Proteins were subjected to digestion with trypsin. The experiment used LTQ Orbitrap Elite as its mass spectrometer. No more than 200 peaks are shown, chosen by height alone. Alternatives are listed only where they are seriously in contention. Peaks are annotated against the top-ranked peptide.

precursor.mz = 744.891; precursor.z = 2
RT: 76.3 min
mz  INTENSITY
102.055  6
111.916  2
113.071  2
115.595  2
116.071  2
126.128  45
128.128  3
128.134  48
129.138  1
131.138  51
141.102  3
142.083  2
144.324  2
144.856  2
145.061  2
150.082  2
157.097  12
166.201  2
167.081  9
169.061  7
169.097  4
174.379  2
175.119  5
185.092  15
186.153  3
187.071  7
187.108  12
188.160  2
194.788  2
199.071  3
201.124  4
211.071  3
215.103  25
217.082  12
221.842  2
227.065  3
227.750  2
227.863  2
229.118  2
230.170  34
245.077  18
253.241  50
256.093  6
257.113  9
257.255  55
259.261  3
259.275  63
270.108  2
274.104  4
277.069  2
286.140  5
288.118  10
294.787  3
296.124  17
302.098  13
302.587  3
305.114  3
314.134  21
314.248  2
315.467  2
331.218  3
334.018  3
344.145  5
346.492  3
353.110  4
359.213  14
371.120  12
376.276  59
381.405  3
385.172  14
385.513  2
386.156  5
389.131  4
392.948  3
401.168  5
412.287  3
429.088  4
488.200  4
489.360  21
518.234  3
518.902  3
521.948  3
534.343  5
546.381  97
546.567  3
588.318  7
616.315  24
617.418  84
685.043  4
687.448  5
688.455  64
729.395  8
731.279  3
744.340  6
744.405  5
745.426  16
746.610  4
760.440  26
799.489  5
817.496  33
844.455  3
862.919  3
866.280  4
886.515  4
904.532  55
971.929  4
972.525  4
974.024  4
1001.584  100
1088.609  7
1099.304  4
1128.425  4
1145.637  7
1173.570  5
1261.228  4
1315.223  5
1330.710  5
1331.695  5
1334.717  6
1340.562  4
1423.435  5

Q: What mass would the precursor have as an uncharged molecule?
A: (m/z − 1.00728) × 2 = 1487.767 Da.

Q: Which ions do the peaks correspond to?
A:
y1 +K[+229.1629] 376.28
y2 +L 489.36
y3 +G 546.38
y4 +A 617.42
y5 +A 688.46
y6 +E 817.50
y7 +S 904.53
y8 +P 1001.58
y9 +S 1088.61
y10 +G 1145.64
b2 +VD 215.10
b3 +E 344.15
b4 +G 401.17
b5 +S 488.20
y6-H2O 799.49
y7-H2O 886.52
a2 187.11
int. GS 145.06
int. SP-CO 157.10
int. SP-H2O 167.08
int. EG-H2O 169.06
int. SP 185.09
int. EG 187.07
int. SE-H2O 199.07
int. SE 217.08
int. DE-H2O 227.07
int. DE 245.08
int. EGS-H2O 256.09
int. SEA-H2O 270.11
int. EGS 274.10
int. SEA 288.12
int. PSE-H2O 296.12
int. DEG 302.10
int. PSE 314.13
int. PSEA 385.17
int. DEGS 389.13
Imm-E 102.06
whole tag 230.17
reporter ion 126.13
reporter ion 128.13
reporter ion 128.13
reporter ion 129.14
reporter ion 131.14

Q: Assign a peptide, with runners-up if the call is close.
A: VDEGSPSEAAGLK[+229.1629] (99%)

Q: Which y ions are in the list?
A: y1, y2, y3, y4, y5, y6, y7, y8, y9 and y10.

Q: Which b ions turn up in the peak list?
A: b2, b3, b4 and b5.